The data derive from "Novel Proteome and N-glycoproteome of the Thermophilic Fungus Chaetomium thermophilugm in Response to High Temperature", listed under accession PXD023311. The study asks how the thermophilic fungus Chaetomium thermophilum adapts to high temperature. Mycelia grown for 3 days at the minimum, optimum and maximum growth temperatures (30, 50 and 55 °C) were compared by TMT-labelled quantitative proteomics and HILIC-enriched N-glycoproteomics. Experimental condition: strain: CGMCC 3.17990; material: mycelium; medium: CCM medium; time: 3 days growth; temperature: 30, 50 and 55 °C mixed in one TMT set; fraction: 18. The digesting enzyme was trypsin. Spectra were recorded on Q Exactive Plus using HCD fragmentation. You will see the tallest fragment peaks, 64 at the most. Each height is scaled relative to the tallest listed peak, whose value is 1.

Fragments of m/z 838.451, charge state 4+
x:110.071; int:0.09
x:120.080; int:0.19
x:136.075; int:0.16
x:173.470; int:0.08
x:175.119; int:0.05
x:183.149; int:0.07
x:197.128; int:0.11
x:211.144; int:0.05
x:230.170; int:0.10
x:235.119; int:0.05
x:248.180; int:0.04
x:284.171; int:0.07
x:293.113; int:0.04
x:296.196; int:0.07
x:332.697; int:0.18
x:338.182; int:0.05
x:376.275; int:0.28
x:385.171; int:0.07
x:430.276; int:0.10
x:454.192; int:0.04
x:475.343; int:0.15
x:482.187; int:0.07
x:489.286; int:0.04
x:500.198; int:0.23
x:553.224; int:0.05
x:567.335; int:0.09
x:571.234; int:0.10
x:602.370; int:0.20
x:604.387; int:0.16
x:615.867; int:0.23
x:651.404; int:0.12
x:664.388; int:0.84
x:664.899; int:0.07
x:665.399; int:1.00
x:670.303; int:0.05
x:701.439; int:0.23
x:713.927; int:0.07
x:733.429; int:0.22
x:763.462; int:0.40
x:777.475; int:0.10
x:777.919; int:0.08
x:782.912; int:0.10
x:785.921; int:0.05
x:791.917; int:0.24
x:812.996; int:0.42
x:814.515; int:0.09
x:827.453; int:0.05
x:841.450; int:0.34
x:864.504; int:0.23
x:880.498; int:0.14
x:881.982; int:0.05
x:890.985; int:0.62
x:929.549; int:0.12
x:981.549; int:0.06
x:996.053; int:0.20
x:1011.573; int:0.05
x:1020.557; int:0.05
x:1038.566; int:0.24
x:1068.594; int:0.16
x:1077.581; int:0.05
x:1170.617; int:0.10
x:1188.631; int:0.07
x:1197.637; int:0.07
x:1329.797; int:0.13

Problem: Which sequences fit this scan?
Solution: [+229.1629]-TTGIVLDSGDGVTHVVPIYEGFSLPHAIAR 99%

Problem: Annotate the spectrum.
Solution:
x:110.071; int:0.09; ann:immonium H
x:120.080; int:0.19; ann:immonium F
x:136.075; int:0.16; ann:immonium Y
x:173.470; int:0.08; ann:unassigned
x:175.119; int:0.05; ann:y1
x:183.149; int:0.07; ann:internal PI-CO
x:197.128; int:0.11; ann:internal VP
x:211.144; int:0.05; ann:internal PI
x:230.170; int:0.10; ann:cleaved tag
x:235.119; int:0.05; ann:internal PH
x:248.180; int:0.04; ann:unassigned
x:284.171; int:0.07; ann:y5++
x:293.113; int:0.04; ann:internal YE
x:296.196; int:0.07; ann:internal VVP
x:332.697; int:0.18; ann:y6++
x:338.182; int:0.05; ann:internal VTH
x:376.275; int:0.28; ann:unassigned
x:385.171; int:0.07; ann:unassigned
x:430.276; int:0.10; ann:y4
x:454.192; int:0.04; ann:unassigned
x:475.343; int:0.15; ann:unassigned
x:482.187; int:0.07; ann:unassigned
x:489.286; int:0.04; ann:b3
x:500.198; int:0.23; ann:unassigned
x:553.224; int:0.05; ann:unassigned
x:567.335; int:0.09; ann:y5
x:571.234; int:0.10; ann:unassigned
x:602.370; int:0.20; ann:b4
x:604.387; int:0.16; ann:unassigned
x:615.867; int:0.23; ann:unassigned
x:651.404; int:0.12; ann:unassigned
x:664.388; int:0.84; ann:y6
x:664.899; int:0.07; ann:unassigned
x:665.399; int:1.00; ann:unassigned
x:670.303; int:0.05; ann:unassigned
x:701.439; int:0.23; ann:b5
x:713.927; int:0.07; ann:unassigned
x:733.429; int:0.22; ann:unassigned
x:763.462; int:0.40; ann:unassigned
x:777.475; int:0.10; ann:y7
x:777.919; int:0.08; ann:unassigned
x:782.912; int:0.10; ann:b14-H2O++
x:785.921; int:0.05; ann:y14++
x:791.917; int:0.24; ann:b14++
x:812.996; int:0.42; ann:unassigned
x:814.515; int:0.09; ann:b6
x:827.453; int:0.05; ann:unassigned
x:841.450; int:0.34; ann:b15++
x:864.504; int:0.23; ann:y8
x:880.498; int:0.14; ann:unassigned
x:881.982; int:0.05; ann:b16-H2O++
x:890.985; int:0.62; ann:b16++
x:929.549; int:0.12; ann:b7
x:981.549; int:0.06; ann:unassigned
x:996.053; int:0.20; ann:b18++
x:1011.573; int:0.05; ann:y9
x:1020.557; int:0.05; ann:unassigned
x:1038.566; int:0.24; ann:unassigned
x:1068.594; int:0.16; ann:y10
x:1077.581; int:0.05; ann:b19++
x:1170.617; int:0.10; ann:b21++
x:1188.631; int:0.07; ann:b10
x:1197.637; int:0.07; ann:y11
x:1329.797; int:0.13; ann:unassigned

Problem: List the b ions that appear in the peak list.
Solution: b3, b4, b5, b6, b7, b10, b14, b15, b16, b18, b19 and b21.

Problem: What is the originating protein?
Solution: Actin (CTHT_0062070, G0SE15, Chaetomium thermophilum), residues 148 to 177.

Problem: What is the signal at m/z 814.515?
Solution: Identity of m/z 814.515: b6 - the first 6 residues (TTGIVL), charge 1+.